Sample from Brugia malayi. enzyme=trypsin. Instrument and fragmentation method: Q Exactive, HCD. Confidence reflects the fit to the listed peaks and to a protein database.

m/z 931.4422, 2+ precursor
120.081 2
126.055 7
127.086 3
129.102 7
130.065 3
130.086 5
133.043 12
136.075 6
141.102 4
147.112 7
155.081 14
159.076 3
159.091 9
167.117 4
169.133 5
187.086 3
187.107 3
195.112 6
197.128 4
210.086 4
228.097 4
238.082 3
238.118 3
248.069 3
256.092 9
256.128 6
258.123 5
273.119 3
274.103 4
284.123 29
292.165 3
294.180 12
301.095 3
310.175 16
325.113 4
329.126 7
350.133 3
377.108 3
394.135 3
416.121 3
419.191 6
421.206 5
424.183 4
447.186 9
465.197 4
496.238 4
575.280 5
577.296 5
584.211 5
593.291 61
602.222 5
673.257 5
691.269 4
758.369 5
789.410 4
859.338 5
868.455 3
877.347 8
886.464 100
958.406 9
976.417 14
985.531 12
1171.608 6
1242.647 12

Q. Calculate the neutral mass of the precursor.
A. Result 1860.870 Da; calc: (m/z − 1.00728) × 2.

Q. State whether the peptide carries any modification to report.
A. Modified: yes (carbamidomethylation on C4).

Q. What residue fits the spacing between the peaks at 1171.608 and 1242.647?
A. The gap is 71.039, which matches alanine (A), residue mass 71.037.

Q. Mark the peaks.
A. 127.09 is int PG-CO; 129.10 is y1-H2O; 130.09 is y1-NH3; 133.04 is immonium C(cam); 136.08 is immonium Y; 147.11 is y1; 155.08 is int PG; 159.08 is int GT; 159.09 is immonium W; 167.12 is int PP-CO; 169.13 is int VP-CO; 187.11 is int SV; 195.11 is int PP; 197.13 is int VP; 248.07 is int C[+57.0215]S; 256.09 is b3-H2O; 258.12 is int AW; 274.10 is b3; 284.12 is int PGE; 292.17 is y2-H2O; 294.18 is int VPP; 310.18 is y2; 350.13 is int GEY; 416.12 is b4-H2O; 421.21 is y3-H2O; 447.19 is int PGEY; 496.24 is y4; 575.28 is y5-H2O; 577.30 is int PPVPGE; 593.29 is y5; 602.22 is b6-H2O; 673.26 is b7-H2O; 691.27 is b7; 789.41 is y7; 859.34 is b8-H2O; 868.46 is y8-H2O; 877.35 is b8; 886.46 is y8; 958.41 is b9-H2O; 976.42 is b9; 985.53 is y9; 1171.61 is y10; 1242.65 is y11

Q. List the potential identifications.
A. DGTC[+57.0215]SVAWVPPVPGEYK - firm